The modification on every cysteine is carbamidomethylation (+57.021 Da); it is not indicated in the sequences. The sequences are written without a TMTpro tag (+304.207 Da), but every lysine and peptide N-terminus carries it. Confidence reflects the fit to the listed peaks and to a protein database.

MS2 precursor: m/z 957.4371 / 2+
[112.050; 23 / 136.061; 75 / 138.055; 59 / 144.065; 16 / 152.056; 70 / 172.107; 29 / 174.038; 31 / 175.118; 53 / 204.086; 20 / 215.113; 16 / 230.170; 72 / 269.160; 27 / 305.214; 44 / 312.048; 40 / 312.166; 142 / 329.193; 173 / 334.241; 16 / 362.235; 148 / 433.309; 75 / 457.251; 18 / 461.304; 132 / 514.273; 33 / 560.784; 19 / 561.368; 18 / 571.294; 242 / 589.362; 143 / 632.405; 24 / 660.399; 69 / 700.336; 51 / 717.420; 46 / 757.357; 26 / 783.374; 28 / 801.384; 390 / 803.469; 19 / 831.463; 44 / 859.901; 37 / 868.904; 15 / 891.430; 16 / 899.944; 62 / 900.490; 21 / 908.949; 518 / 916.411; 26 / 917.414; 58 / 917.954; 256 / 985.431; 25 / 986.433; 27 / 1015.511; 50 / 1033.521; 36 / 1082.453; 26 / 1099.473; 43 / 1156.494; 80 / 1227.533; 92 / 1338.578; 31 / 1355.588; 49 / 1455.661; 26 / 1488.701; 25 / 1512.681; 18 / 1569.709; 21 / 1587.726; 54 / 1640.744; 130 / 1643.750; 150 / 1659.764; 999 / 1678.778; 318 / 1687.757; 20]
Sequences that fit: {"GVQAGNS(ph)DTEGGQPGR": "98%"}
Mods: phosphorylation on S7 | Calculated monoisotopic mass: 1912.8601 Da | Matched intensity: 41% | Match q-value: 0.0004 | Protein: Apoptotic chromatin condensation inducer in the nucleus (Acin1, Q9JIX8) | Precursor neutral mass: 1912.860 Da | Order not shown by the fragments: P14-G15
Marked peaks:
175.118 → y1+
215.113 → y2-NH3+
305.214 → tag ion
312.166 → y3-NH3+
329.193 → y3+
334.241 → a1+
362.235 → b1+
433.309 → a2+
457.251 → y4+
461.304 → b2+
514.273 → y5+
561.368 → a3+
571.294 → y6+
589.362 → b3+
632.405 → a4+
660.399 → b4+
700.336 → y7+
717.420 → b5+
783.374 → y8-H2O+
801.384 → y8+
803.469 → a6+
831.463 → b6+
900.490 → b7-H3PO4+
916.411 → y9+
985.431 → y10-H3PO4+
986.433 → y10-H3PO4+ M+1
1015.511 → b8-H3PO4+
1099.473 → y11-H3PO4+
1156.494 → y12-H3PO4+
1227.533 → y13-H3PO4+
1355.588 → y14-H3PO4+

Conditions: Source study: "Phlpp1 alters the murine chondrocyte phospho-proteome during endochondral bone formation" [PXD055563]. Sample organism: Mus musculus. The sample: material: chondrocytes; extract: phosphopeptide enriched (Fe-NTA); fraction: 07. Digestion: trypsin. The measurements were made on Orbitrap Fusion Lumos.